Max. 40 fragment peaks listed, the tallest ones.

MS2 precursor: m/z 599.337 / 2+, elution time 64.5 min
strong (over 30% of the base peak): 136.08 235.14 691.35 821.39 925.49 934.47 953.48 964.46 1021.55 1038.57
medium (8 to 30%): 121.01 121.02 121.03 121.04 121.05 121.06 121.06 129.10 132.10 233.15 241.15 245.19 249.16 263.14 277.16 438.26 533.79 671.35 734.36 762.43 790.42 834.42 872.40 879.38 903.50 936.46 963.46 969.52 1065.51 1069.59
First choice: RYKQDVYLL [98%]
Mods: none; Elemental formula: C56H88N14O15; Monoisotopic mass: 1196.6554 Da; Matched intensity: 33%; Backbone bonds with an ion: 4 of 8; Order not shown by the fragments: R1-D5
Fragment annotation: 132.10 is y1 | 136.08 is Imm-Y | 245.19 is y2 | 533.79 is b8++ | 691.35 is b5 | 762.43 is a6 | 790.42 is b6 | 925.49 is a7 | 936.46 is b7-NH3 | 953.48 is b7

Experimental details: Sample from Homo sapiens. Conditions of this sample: material: primary tumor tissue (large intestine); clinical group: colorectal adenocarcinoma; extract: HLA class I peptides (W6/32 immunoprecipitation). Enzyme: none (no digestion step). Instrument for these spectra: Orbitrap Ascend.